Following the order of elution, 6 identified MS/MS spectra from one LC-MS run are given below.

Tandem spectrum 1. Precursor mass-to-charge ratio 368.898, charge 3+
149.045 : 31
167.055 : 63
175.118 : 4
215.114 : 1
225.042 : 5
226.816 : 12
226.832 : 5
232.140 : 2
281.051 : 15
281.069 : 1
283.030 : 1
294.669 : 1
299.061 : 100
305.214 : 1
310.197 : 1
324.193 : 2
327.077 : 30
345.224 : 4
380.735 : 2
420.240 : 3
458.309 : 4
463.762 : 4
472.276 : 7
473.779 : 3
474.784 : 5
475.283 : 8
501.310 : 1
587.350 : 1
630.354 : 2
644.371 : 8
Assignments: 175.118 [y1] | 232.140 [y2] | 345.224 [y3] | 458.309 [y4] | 587.350 [y5] | 644.371 [y6] | 324.193 [b3^2] | 380.735 [b4^2] | 215.114 [y2-NH3] | 501.310 [b2-NH3] | 630.354 [b3-NH3] | 305.214 [cleaved tag]
Best match: (tmtpro)-RGELIGR
Probability: 90%

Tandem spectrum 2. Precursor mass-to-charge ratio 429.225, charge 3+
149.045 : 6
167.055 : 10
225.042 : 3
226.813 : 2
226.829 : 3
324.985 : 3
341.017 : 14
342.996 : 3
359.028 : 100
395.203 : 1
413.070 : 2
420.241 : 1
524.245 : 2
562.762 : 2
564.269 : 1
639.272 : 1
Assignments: 395.203 [y3] | 524.245 [y4] | 639.272 [y5]
Best match: (tmtpro)-WRDEGYR
Probability: 90%

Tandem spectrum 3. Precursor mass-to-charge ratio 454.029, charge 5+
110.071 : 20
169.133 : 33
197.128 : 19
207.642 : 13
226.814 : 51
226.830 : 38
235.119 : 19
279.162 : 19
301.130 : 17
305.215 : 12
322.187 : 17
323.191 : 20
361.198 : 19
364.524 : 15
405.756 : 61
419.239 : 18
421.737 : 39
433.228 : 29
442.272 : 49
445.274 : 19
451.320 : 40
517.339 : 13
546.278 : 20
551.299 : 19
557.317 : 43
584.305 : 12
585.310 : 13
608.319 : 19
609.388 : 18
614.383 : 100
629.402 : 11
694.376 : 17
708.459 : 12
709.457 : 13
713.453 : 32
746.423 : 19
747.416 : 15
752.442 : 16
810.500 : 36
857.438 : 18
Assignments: 361.198 [y2] | 557.317 [y4] | 279.162 [y4^2] | 694.376 [y5] | 857.438 [y6] | 546.278 [y8^2] | 364.524 [y8^3] | 442.272 [b1] | 421.737 [b5^2] | 110.071 [imm H] | 305.215 [cleaved tag]
Best match: (tmtpro)-HIATDM(ox)ADPHYHPVWR
Probability: 90%

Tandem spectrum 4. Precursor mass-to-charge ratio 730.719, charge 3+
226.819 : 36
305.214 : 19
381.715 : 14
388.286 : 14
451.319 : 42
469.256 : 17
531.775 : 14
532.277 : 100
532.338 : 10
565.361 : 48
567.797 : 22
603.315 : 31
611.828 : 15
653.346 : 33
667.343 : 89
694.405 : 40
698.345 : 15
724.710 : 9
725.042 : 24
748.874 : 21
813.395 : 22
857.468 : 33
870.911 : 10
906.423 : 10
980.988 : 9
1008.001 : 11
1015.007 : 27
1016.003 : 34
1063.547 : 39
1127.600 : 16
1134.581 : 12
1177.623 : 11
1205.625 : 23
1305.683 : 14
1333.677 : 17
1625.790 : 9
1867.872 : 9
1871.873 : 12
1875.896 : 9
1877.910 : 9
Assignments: 451.319 [y1] | 565.361 [y2] | 694.405 [y3] | 857.468 [y4] | 1127.600 [y7] | 381.715 [b3^2] | 1063.547 [b6] | 532.277 [b6^2] | 1134.581 [b7] | 567.797 [b7^2] | 1205.625 [b8] | 603.315 [b8^2] | 1333.677 [b9] | 667.343 [b9^2] | 748.874 [b10^2] | 1625.790 [b11] | 813.395 [b11^2] | 1177.623 [a8] | 1305.683 [a9] | 724.710 [prec-H2O^3] | 725.042 [prec-NH3^3] | 305.214 [cleaved tag]
Best match: (tmtpro)-WRDSVDAAQYENK(tmtpro)
Probability: 99%

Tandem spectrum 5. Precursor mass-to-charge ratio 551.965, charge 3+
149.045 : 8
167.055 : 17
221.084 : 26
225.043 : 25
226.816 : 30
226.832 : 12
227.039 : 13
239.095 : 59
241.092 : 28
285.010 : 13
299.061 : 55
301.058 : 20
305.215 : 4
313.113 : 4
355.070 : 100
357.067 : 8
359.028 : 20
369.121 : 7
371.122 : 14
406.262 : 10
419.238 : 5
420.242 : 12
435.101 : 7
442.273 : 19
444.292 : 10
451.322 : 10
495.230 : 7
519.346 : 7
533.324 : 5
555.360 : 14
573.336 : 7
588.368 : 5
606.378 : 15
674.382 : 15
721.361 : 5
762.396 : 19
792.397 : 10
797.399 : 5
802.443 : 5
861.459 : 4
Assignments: 444.292 [y4] | 573.336 [y5] | 674.382 [y6] | 802.443 [y7] | 406.262 [b1] | 519.346 [b2] | 606.378 [b3] | 588.368 [b3-H2O] | 305.215 [cleaved tag]
Best match: (tmtpro)-TISMDQTEGLVR
Probability: 90%

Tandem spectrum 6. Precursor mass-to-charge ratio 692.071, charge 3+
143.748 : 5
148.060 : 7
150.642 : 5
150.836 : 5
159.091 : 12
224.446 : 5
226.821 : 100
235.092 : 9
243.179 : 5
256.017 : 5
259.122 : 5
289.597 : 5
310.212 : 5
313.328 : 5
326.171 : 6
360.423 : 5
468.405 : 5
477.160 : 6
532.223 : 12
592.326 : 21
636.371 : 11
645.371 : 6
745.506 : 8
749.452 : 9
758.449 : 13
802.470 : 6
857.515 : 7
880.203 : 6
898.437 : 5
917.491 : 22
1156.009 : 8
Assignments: 645.371 [y7] | 758.449 [y8] | 857.515 [y9] | 636.371 [b3] | 749.452 [b4]
Best match: (tmtpro)-LMSIPGVSQVISIGGGVR
Probability: 90%

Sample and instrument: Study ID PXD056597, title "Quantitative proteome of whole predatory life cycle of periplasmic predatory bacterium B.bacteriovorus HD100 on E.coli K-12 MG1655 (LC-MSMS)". The sample derives from Bdellovibrio bacteriovorus HD100. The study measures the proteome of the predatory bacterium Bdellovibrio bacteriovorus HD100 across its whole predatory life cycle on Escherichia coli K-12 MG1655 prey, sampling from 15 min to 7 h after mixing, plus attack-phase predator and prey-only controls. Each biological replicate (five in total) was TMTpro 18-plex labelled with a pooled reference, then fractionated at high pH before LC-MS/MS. Sample details: strain: HD100 and K-12 MG1655; material: cell pellet; genotype: wild type; medium: Ca/HEPES buffer. Digestion was done with trypsin. The peptides were measured on Orbitrap Fusion Lumos.